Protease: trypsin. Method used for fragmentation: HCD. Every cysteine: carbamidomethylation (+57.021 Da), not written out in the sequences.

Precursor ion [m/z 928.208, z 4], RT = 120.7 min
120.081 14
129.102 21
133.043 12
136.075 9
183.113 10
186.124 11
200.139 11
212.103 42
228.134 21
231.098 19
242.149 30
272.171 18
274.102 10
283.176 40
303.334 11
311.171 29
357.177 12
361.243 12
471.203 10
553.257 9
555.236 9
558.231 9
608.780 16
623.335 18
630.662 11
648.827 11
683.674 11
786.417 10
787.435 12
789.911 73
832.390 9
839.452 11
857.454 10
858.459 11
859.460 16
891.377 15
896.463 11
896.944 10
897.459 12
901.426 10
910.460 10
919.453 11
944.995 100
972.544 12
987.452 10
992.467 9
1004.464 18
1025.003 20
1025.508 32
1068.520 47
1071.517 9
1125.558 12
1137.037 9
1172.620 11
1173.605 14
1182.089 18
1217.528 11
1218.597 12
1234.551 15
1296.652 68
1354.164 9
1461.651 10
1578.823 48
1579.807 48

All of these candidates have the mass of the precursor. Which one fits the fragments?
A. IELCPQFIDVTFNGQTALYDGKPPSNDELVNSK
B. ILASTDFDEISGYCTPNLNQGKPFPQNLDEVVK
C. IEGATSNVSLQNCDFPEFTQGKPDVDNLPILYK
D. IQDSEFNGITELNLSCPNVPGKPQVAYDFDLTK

Candidate D, IQDSEFNGITELNLSCPNVPGKPQVAYDFDLTK.

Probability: 99%
Peak annotations:
immonium F: 120.081
y1-H2O: 129.102
immonium C(cam): 133.043
immonium Y: 136.075
internal GK: 186.124
internal LN-CO: 200.139
internal PN: 212.103
internal LN: 228.134
internal TE: 231.098
b2: 242.149
internal PGK: 283.176
internal PNV: 311.171
b3: 357.177
y3: 361.243
internal CPNV: 471.203
b5-H2O: 555.236
y5: 623.335
y11++: 648.827
y18+++: 683.674
y14++: 789.911
y15++: 839.452
b8: 891.377
y16++: 896.463
y7: 901.426
y17++: 944.995
b9-NH3: 987.452
b9: 1004.464
y18++: 1025.003
y18++ 13C: 1025.508
y19++: 1068.520
y9: 1071.517
y21++: 1182.089
b11-NH3: 1217.528
b11: 1234.551
y11: 1296.652
y14: 1578.823